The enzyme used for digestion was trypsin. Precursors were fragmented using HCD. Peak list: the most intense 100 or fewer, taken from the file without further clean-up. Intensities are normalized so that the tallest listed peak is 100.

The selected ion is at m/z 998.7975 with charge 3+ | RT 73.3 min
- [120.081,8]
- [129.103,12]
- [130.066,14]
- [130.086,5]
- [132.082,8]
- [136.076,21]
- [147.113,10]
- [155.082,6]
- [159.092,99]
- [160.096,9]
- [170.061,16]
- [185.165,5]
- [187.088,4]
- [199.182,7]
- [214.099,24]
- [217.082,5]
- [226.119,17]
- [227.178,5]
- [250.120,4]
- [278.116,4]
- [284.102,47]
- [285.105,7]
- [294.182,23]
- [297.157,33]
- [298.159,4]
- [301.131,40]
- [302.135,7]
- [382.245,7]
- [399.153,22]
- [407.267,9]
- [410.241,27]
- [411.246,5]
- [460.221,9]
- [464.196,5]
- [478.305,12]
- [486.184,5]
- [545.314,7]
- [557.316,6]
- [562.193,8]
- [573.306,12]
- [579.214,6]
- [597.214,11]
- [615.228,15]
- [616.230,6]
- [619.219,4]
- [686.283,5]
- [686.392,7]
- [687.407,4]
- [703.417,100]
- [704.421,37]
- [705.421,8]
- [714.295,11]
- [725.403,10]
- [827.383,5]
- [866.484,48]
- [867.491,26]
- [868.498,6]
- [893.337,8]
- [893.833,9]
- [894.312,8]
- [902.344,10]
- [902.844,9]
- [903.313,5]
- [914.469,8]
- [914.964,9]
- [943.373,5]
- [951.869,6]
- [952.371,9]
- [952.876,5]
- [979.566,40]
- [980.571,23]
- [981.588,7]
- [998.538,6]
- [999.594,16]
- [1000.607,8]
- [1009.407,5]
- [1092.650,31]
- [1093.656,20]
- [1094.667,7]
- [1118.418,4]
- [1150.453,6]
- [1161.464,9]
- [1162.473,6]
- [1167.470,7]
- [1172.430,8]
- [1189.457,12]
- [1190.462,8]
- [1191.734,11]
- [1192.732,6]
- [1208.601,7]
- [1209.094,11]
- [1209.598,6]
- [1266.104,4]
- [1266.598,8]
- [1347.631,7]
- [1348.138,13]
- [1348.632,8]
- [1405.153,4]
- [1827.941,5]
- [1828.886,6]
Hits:
1. WNYDGSSTGQAPGEDSEVILYPQAIFK with a sodium ion in place of a proton (+21.982 Da); the site is not settled | 0.90
Fragment matches:
147.113: y1 +K
294.182: y2 +F
407.267: y3 +I
478.305: y4 +A
703.417: y6 +PQ
866.484: y7 +Y
979.566: y8 +L
1092.650: y9 +I
1191.734: y10 +V
1827.941: y16
914.469: y16^2
1208.601: y23^2
1266.104: y24^2 +D
1347.631: y25^2 +Y
301.131: b2 +WN
464.196: b3 +Y
579.214: b4 +D
1167.470: b11
129.103: y1-18
130.086: y1-17
686.392: y6-17
284.102: b2-17
562.193: b4-17
619.219: b5-17
893.337: b8-18
1150.453: b11-17
155.082: int(PG)
199.182: int(IL-28)
217.082: int(SE)
226.119: int(PQ)
227.178: int(IL)
250.120: int(NY-28)
278.116: int(NY)
297.157: int(QAP)
410.241: int(PQAI)
460.221: int(YPQA)
120.081: immonium F
136.076: immonium Y
159.092: immonium W
160.096: immonium W 13C
285.105: b2-17 13C
298.159: int(QAP) 13C
302.135: b2 13C
411.246: int(PQAI) 13C
704.421: y6 13C
705.421: y6 13C2
867.491: y7 13C
868.498: y7 13C2
914.964: y16^2 13C
980.571: y8 13C
1093.656: y9 13C
1094.667: y9 13C2
1192.732: y10 13C
1209.094: y23^2 13C
1209.598: y23^2 13C2
1266.598: y24^2 13C
1348.138: y25^2 13C
1348.632: y25^2 13C2